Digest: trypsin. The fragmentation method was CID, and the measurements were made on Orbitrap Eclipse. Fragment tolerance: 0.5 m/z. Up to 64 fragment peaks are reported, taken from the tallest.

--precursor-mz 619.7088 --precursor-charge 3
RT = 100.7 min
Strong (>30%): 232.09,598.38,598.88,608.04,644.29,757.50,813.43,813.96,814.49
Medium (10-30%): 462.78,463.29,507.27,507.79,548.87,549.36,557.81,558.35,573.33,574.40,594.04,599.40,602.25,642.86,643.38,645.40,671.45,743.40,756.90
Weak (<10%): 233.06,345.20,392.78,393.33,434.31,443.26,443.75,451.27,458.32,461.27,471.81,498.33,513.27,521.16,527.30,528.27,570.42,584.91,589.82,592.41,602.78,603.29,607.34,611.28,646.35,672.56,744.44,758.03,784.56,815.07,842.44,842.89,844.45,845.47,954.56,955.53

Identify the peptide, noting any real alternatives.
1) (tmtpro)-GVPLLTGATVADILGR: 99%

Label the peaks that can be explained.
813.96 (b14^2+), 598.38 (b10-H2O^2+), 644.29 (y6), 232.09 (y2), 645.40 (y6 13C), 573.33 (y5), 756.90 (b13^2+), 594.04 (y12^2+), 557.81 (b9^2+), 558.35 (b3), 507.27 (b8^2+), 743.40 (y7), 548.87 (b9-H2O^2+), 671.45 (b4), 574.40 (y5 13C), 642.86 (b11^2+), 443.26 (b2-H2O or b6^2+), 345.20 (y3), 584.91 (y12-H2O^2+), 844.45 (y8), 744.44 (y7 13C), 784.56 (b5), 607.34 (b10^2+), 461.27 (b2), 672.56 (b4 13C), 954.56 (y10-H2O), 498.33 (b8-H2O^2+)

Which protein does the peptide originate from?
Sarcosine oxidase alpha subunit (KY5_7305, A0A291QLI4), residues 198 to 213.

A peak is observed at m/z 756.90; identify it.
At m/z 756.90 the ion is b13^2+, which denotes the first 13 residues (GVPLLTGATVADI), charge 2+.

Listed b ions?
b2, b3, b4, b5, b8, b9, b10, b11, b13 and b14.

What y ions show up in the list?
y2, y3, y5, y6, y7, y8 and y12.